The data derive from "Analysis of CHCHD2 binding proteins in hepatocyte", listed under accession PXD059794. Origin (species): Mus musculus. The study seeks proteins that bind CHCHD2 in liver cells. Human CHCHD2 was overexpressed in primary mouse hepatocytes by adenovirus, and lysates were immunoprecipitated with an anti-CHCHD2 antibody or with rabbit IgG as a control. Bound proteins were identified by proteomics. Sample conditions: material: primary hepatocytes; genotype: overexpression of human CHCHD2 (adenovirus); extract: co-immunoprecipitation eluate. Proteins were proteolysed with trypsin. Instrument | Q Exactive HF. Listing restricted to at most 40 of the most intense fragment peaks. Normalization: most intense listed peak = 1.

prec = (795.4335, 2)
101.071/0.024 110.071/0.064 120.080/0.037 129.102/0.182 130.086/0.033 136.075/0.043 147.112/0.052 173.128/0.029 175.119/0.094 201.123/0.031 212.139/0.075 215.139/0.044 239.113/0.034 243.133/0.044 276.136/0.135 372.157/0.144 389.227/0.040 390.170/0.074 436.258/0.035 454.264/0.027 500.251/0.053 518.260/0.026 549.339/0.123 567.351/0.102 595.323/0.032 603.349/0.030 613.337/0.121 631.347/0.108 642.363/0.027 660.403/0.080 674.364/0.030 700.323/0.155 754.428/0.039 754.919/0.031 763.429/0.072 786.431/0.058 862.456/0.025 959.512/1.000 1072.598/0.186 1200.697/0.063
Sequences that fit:
1. ELM(+15.99)KLPSDVVTSVR, 99%
Modifications: oxidation on M3; Monoisotopic mass: 1588.8494 Da; Precursor error: +1.9 ppm; Share of listed intensity explained: 72%; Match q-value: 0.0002; Protein match: Ornithine aminotransferase, mitochondrial (Oat, P29758); Position in protein: 359-372; Neutral mass: 1588.852 Da; Order taken from the database: E1-L2, S7-D8, V9-V13
What each peak is:
  959.51 y9
  1072.60 y10
  372.16 b3-H2O
  276.14 internal M(+15.99)K
  613.34 b5-H2O
  631.35 b5
  567.35 b5-CH4SO
  175.12 y1
  660.40 y6
  390.17 b3
  763.43 precursor-CH4SO²⁺
  1200.70 y11
  786.43 precursor-H2O²⁺
  500.25 b4-H2O
  215.14 a2
  243.13 b2
  201.12 internal VT
  674.36 y12²⁺
  603.35 a5
  173.13 internal VT-CO
  454.26 b4-CH4SO
  642.36 y12-CH4SO²⁺
  518.26 b4
  862.46 y8